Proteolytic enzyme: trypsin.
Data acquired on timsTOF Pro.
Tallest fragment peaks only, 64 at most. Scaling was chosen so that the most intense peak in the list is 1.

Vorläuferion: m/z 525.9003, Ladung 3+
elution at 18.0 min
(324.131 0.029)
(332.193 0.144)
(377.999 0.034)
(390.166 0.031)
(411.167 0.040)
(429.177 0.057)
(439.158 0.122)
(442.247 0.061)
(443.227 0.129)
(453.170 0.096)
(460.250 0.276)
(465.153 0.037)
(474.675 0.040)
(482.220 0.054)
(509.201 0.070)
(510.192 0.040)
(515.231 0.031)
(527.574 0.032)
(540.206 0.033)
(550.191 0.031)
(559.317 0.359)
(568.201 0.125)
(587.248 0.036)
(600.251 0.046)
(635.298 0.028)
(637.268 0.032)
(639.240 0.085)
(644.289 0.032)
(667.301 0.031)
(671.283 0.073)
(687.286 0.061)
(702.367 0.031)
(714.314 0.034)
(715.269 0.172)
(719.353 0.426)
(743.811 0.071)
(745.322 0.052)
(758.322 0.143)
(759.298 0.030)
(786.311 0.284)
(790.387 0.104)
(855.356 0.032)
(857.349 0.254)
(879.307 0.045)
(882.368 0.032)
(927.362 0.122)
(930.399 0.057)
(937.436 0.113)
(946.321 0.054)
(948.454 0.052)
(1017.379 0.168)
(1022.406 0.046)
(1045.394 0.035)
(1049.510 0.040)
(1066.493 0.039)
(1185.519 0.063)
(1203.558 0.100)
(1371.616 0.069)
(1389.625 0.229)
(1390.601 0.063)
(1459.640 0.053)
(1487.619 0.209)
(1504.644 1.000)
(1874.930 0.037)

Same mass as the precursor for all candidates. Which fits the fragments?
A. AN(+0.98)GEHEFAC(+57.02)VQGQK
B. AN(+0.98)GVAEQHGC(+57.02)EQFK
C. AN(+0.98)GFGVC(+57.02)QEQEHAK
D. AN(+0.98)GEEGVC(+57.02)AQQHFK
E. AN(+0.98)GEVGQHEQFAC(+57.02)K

A, sequence AN(+0.98)GEHEFAC(+57.02)VQGQK.

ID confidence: high, 90%
Fragment assignments:
internal GEH: 324.131
y3+: 332.193
b8++: 429.177
internal N(+0.98)GEH: 439.158
y4-NH3+: 443.227
internal GEHE: 453.170
y4+: 460.250
b5+: 510.192
y5+: 559.317
b6+: 639.240
y6+: 719.353
y13-H2O++: 743.811
b7+: 786.311
y7+: 790.387
b8+: 857.349
b9+: 1017.379
y9+: 1066.493
y10+: 1203.558
y12-H2O+: 1371.616
y12+: 1389.625
y13-NH3+: 1487.619
y13+: 1504.644